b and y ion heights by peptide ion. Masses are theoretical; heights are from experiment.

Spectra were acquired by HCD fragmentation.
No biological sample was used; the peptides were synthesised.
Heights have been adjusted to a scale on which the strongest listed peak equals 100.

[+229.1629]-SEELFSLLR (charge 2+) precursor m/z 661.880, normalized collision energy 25
[175.119,100%] [y1];[317.202,20%] [b1];[446.245,40%] [b2];[575.287,47%] [b3];[688.371,13%] [b4]
[748.472,20%] [y6];[835.440,7%] [b5];[877.514,13%] [y7];[922.472,13%] [b6];[1006.557,7%] [y8]
[1035.556,13%] [b7]

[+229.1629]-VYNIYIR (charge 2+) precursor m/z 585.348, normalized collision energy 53
[175.119,98%] [y1];[288.203,11%] [y2];[329.239,94%] [b1];[421.232,2%] [y6^2];[451.266,7%] [y3]
[492.302,75%] [b2];[564.350,4%] [y4];[606.345,100%] [b3];[678.393,3%] [y5];[719.429,6%] [b4]
[841.457,1%] [y6]

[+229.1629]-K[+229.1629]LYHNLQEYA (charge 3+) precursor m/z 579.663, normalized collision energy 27
[253.118,39%] [y2];[382.161,4%] [y3];[432.291,6%] [b3^2];[500.821,35%] [b4^2];[510.219,2%] [y4]
[557.842,61%] [b5^2];[614.384,82%] [b6^2];[678.414,59%] [b7^2];[742.935,100%] [b8^2]

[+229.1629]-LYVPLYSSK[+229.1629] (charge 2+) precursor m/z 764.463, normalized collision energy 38
[343.254,58%] [b1];[376.276,30%] [y1];[463.308,13%] [y2];[506.318,92%] [b2];[550.340,23%] [y3]
[605.386,65%] [b3];[702.439,2%] [b4];[713.403,25%] [y4];[815.523,5%] [b5];[826.487,8%] [y5]
[923.540,100%] [y6];[978.586,4%] [b6];[1022.608,14%] [y7];[1185.672,10%] [y8]

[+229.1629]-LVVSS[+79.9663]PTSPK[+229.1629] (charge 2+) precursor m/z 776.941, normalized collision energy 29
[343.254,47%] [b1];[376.276,27%] [y1];[442.323,59%] [b2];[473.328,78%] [y2];[541.391,46%] [b3]
[560.361,19%] [y3];[628.423,14%] [b4];[661.408,5%] [y4];[758.461,100%] [y5];[1012.491,7%] [y7]
[1111.560,6%] [y8];[1210.628,2%] [y9]

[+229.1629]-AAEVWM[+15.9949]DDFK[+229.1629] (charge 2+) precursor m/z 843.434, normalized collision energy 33
[301.207,39%] [b1];[372.244,32%] [b2];[376.276,30%] [y1];[501.287,88%] [b3];[523.344,100%] [y2]
[600.355,64%] [b4];[638.371,38%] [y3];[753.398,14%] [y4];[786.435,21%] [b5];[900.433,4%] [y5]
[933.470,1%] [b6];[1048.497,4%] [b7];[1086.513,5%] [y6];[1163.524,6%] [b8];[1185.581,2%] [y7]
[1310.592,1%] [b9];[1314.624,1%] [y8];[1385.661,2%] [y9]

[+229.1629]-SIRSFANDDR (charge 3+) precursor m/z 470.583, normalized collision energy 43
[175.119,100%] [y1];[290.146,99%] [y2];[293.697,17%] [b3^2];[317.202,22%] [b1];[337.213,5%] [b4^2]
[405.173,4%] [y3];[410.748,5%] [b5^2];[430.286,12%] [b2];[446.266,5%] [b6^2];[503.288,8%] [b7^2]
[519.216,7%] [y4];[560.801,11%] [b8^2];[590.253,11%] [y5];[618.315,5%] [b9^2];[737.321,3%] [y6]
[824.353,6%] [y7]

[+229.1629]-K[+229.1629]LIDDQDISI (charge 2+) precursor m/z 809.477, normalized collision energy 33
[219.134,4%] [y2];[522.329,23%] [b5^2];[586.358,4%] [b6^2];[587.428,2%] [b1];[643.871,100%] [b7^2]
[700.414,24%] [b8^2];[743.930,13%] [b9^2];[1043.650,1%] [b5];[1286.736,3%] [b7]

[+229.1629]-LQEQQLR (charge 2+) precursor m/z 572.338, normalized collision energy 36
[175.119,100%] [y1];[288.203,13%] [y2];[343.254,44%] [b1];[416.262,3%] [y3];[471.313,51%] [b2]
[544.320,49%] [y4];[600.355,70%] [b3];[673.363,21%] [y5];[728.414,64%] [b4];[801.421,66%] [y6]
[856.473,85%] [b5];[969.557,39%] [b6]

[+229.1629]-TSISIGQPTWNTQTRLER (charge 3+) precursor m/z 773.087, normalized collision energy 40
[175.119,72%] [y1];[304.162,6%] [y2];[331.218,22%] [b1];[337.701,2%] [y5^2];[401.730,2%] [y6^2]
[417.246,12%] [y3];[418.250,45%] [b2];[452.254,3%] [y7^2];[509.275,2%] [y8^2];[531.334,42%] [b3]
[573.347,2%] [y4];[602.315,5%] [y9^2];[618.366,100%] [b4];[652.839,1%] [y10^2];[674.394,2%] [y5]
[701.365,14%] [y11^2];[731.450,25%] [b5];[765.395,2%] [y12^2];[788.472,44%] [b6];[793.905,5%] [y13^2]
[802.453,2%] [y6];[850.447,2%] [y14^2];[893.963,7%] [y15^2];[903.501,3%] [y7];[916.530,37%] [b7]
[950.505,2%] [y16^2];[951.008,5%] [b15^2];[994.021,5%] [y17^2];[1017.544,5%] [y8];[1072.071,8%] [b17^2]
[1114.631,4%] [b9];[1203.623,4%] [y9];[1401.723,5%] [y11];[1586.803,2%] [y13]